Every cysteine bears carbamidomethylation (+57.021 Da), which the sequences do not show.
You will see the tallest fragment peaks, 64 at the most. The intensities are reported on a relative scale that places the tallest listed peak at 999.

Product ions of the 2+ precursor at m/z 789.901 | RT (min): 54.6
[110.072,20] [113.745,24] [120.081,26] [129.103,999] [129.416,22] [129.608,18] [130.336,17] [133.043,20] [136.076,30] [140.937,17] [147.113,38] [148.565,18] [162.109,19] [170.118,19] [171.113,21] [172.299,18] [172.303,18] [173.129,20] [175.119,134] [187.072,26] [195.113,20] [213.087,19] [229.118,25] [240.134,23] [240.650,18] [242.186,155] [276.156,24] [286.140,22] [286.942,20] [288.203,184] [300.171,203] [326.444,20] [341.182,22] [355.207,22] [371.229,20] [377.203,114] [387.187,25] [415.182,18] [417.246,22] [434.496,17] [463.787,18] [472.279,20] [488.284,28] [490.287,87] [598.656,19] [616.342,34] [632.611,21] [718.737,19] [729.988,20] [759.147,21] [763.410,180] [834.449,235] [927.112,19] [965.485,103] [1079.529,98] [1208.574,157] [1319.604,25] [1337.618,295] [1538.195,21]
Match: IKEENMAFQAEIR (99%)
Modified residues: none | Formula: C68H111N19O22S | Matched intensity: 44% | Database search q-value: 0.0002 | Observed mass: 1577.787 Da
Peak labels: 175.119 = y1+, 288.203 = y2+, 417.246 = y3+, 488.284 = y4+, 616.342 = y5+, 763.410 = y6+, 834.449 = y7+, 965.485 = y8+, 1079.529 = y9+, 1208.574 = y10+, 1337.618 = y11+, 242.186 = b2+, 371.229 = b3+, 1319.604 = y11-H2O+, 387.187 = int. KEE, 120.081 = immonium F

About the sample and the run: Proteolysis was carried out with trypsin. These spectra were measured on Q Exactive.